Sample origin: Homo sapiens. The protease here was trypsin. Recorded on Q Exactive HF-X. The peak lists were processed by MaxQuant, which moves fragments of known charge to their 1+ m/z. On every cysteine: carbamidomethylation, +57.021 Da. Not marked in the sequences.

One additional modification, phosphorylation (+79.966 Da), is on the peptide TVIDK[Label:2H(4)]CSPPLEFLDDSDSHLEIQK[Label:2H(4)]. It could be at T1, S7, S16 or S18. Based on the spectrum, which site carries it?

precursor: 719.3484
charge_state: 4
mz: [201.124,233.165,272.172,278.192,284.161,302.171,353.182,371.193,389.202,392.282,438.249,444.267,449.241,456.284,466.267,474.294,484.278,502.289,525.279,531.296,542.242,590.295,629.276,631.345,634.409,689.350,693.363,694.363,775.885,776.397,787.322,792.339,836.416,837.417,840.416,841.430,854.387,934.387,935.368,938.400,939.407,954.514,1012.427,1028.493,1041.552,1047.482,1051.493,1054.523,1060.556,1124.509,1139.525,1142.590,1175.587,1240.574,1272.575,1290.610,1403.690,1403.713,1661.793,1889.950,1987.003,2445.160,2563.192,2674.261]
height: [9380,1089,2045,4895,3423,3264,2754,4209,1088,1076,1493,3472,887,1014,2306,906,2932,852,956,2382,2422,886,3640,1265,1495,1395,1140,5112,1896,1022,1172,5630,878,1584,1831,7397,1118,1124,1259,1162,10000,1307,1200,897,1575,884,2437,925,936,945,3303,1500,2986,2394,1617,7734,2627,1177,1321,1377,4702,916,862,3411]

S7, not T1, is consistent with b2 at 201.124, y21^3 at 854.387 and y22 at 2674.261. y10 at 1175.587, y11 at 1290.610 and y17 at 1987.003 can be explained by S7 but not by S16. y10 at 1175.587, y11 at 1290.610 and y17 at 1987.003 will fit S7 but will not fit S18. It sits on S7: TVIDK[Label:2H(4)]CS[Phospho]PPLEFLDDSDSHLEIQK[Label:2H(4)].

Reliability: high
Interpreted peaks:
mz,ion
392.282,y3 +IQK[Label:2H(4)]
634.409,y5 +LE
1060.556,y9
1175.587,y10 +D
1290.610,y11 +D
1403.690,y12 +L
775.885,y13^2 +F
840.416,y14^2 +E
1889.950,y16 +PL
1987.003,y17 +P
854.387,y21^3
2674.261,y22 +I
201.124,b2 +TV
1661.793,y14-H2O
1272.575,y21-NH3^2
272.172,b5-H2O^2
353.182,internal EIQ-H2O
371.193,internal EIQ
484.278,internal LEIQ